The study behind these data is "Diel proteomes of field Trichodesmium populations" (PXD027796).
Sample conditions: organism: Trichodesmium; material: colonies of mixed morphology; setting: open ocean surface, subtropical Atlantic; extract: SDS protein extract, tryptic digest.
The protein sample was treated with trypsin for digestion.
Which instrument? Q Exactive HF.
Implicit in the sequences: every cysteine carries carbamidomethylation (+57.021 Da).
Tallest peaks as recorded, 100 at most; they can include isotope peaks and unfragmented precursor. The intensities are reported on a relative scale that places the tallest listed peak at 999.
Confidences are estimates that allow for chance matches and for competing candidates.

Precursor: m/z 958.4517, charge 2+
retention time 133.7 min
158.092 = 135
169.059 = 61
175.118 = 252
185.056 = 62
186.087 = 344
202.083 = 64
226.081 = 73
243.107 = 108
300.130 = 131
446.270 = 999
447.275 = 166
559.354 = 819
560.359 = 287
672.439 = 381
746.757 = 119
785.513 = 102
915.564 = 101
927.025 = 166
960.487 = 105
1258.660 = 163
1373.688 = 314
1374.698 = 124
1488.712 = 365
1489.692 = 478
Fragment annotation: y1 +R (175.118); y4 +GTI (446.270); y5 +I (559.354); y6 +I (672.439); y11 (1258.660); y12 +D (1373.688); y13 +D (1488.712); b2 +NA (186.087); b3 +N (300.130); b2-NH3 (169.059); a2 (158.092); internal NQ (243.107); y4 iso1 (447.275); y5 iso1 (560.359); y12 iso1 (1374.698)
Proposed peptide: NANQDDDNDELIIGTIR - 0.99
Mods: none | Elemental formula: C77H126N24O33 | Calculated monoisotopic mass: 1914.8919 Da | Precursor error: -1.6 ppm | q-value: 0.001 | Measured neutral mass: 1914.889 Da | Cleavage: one end was not made by the enzyme | Order not fixed by the main ion series: N1-A2, D7-L11, G14-I16